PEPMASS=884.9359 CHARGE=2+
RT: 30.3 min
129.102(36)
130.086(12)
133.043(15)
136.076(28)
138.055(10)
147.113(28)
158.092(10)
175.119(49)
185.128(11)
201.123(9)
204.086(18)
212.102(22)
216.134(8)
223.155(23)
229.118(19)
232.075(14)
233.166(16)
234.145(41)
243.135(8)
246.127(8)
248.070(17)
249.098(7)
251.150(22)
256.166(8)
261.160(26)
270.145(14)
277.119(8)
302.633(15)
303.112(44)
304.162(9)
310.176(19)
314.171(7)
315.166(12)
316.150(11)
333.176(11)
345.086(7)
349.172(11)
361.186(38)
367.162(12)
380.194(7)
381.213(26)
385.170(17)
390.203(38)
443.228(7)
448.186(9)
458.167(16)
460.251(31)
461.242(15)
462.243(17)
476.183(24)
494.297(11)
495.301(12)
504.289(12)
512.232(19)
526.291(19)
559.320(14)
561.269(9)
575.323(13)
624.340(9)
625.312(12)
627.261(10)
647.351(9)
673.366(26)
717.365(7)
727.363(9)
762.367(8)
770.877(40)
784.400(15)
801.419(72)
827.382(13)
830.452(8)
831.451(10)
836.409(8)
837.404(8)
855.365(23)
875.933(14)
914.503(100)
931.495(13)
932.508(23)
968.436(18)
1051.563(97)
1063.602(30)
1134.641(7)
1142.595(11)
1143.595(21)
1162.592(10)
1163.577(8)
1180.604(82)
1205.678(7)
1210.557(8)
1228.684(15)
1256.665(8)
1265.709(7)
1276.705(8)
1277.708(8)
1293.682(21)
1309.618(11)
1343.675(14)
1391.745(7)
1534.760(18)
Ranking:
1) LDSC(+57.02)IEHLQNVVGER	confident, 99%
Modifications: carbamidomethylation on C4; Calculated monoisotopic mass: 1767.8574 Da; Cleavages seen: 13 of 14; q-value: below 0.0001; Taxon: Echinococcus multilocularis; Precursor neutral mass: 1767.857 Da; Order taken from the database: L1-D2
Peak annotations:
imm. C(cam): 133.043
y1-17: 158.092
y1: 175.119
a2: 201.123
HL-28 internal: 223.155
b2: 229.118
IE internal: 243.135
SC(+57.02) internal: 248.070
HL internal: 251.150
VVG internal: 256.166
y2: 304.162
b3: 316.150
y3: 361.186
IEH internal: 380.194
y4-17: 443.228
a4: 448.186
b4-18: 458.167
y4: 460.251
b4: 476.183
y9^2: 526.291
y5: 559.320
y11^2: 647.351
y6: 673.366
y12^2: 727.363
y13-17^2: 762.367
y13^2: 770.877
y7-17: 784.400
y7: 801.419
b7: 855.365
precursor-18^2: 875.933
y8: 914.503
y9: 1051.563
y10-18: 1162.592
y10-17: 1163.577
y10: 1180.604
b10: 1210.557
y11: 1293.682
b11: 1309.618

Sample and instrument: The material is from Echinococcus multilocularis. The peptides come from proteins digested with trypsin. The fragments were produced by HCD.